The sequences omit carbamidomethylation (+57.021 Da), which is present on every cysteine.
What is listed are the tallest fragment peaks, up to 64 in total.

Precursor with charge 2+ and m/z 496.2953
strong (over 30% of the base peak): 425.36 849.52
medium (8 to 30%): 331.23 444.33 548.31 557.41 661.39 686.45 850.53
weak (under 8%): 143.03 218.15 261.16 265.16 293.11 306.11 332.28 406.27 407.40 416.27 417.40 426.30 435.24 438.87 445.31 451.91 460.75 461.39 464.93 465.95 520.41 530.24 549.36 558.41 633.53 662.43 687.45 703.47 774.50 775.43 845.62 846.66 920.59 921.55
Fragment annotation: 218.15 [y2+] | 331.23 [y3+] | 444.33 [y4+] | 557.41 [y5+] | 686.45 [y6+] | 849.52 [y7+] | 425.36 [y7++] | 920.59 [y8+] | 460.75 [y8++] | 143.03 [b2+] | 306.11 [b3+] | 435.24 [b4+] | 548.31 [b5+] | 661.39 [b6+] | 774.50 [b7+] | 845.62 [b8+] | 530.24 [b5-H2O+] | 445.31 [y4+ M+1] | 549.36 [b5+ M+1] | 558.41 [y5+ M+1] | 662.43 [b6+ M+1] | 687.45 [y6+ M+1] | 775.43 [b7+ M+1] | 846.66 [b8+ M+1] | 850.53 [y7+ M+1] | 921.55 [y8+ M+1]
Possible peptides:
1. AAYELILAK	99%
Modifications: none
Chemical formula: C47H78N10O13
Theoretical neutral mass: 990.5750 Da
Protein match: transketolase (tktA, Q600M4)
Residues: 476-484
Taxon: Mesomycoplasma hyopneumoniae
Precursor neutral mass: 990.576 Da
Residues the ladder does not order: none

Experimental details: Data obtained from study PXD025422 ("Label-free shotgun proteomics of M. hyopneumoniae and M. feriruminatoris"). Organisms in this study: Mesomycoplasma hyopneumoniae 232 and Mycoplasma feriruminatoris. Sample details: strain: 232; material: cells; medium: Hayflick medium without glucose with 0.5% sodium pyruvate; time: 48 h growth. Protease for the digest: trypsin. The fragmentation method was CID, and the measurements were made on LTQ Orbitrap Velos. Fragment masses are of low resolution, good to about 0.5 m/z.